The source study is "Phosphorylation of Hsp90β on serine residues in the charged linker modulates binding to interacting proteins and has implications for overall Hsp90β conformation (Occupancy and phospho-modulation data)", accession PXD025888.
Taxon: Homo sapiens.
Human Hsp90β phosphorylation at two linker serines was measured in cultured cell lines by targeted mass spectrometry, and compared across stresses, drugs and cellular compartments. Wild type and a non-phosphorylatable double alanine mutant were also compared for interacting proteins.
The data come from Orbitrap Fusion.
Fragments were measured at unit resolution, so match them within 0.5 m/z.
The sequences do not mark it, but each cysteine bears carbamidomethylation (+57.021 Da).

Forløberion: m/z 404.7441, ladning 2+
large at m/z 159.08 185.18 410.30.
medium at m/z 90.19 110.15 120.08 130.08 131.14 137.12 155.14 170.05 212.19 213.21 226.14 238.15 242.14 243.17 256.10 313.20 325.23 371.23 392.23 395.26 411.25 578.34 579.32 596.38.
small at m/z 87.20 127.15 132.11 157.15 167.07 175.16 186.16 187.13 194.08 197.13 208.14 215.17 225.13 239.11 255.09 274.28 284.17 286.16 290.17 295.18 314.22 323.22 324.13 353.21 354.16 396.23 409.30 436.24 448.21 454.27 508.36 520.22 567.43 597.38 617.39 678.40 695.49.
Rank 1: LVWPSAK(+8) (firm, 99%)
Modifications: a heavy SILAC label on K7
Calculated monoisotopic mass: 807.4734 Da
Intensity explained: 54%
Taxon: Homo sapiens
Neutral mass: 807.474 Da
Order not fixed by the main ion series: none
Interpreted peaks: {"185.18": "a(2)", "410.30": "y(4)", "159.08": "immonium W", "137.12": "y(1)-H2O", "596.38": "y(5)", "313.20": "y(3)", "226.14": "y(2)", "155.14": "y(1)", "392.23": "y(4)-H2O", "371.23": "a(3)", "579.32": "y(5)-NH3", "578.34": "y(5)-H2O", "411.25": "y(4) iso1", "213.21": "b(2)", "295.18": "y(3)-H2O", "208.14": "y(2)-H2O", "678.40": "y(6)-NH3", "597.38": "y(5) iso1", "695.49": "y(6)"}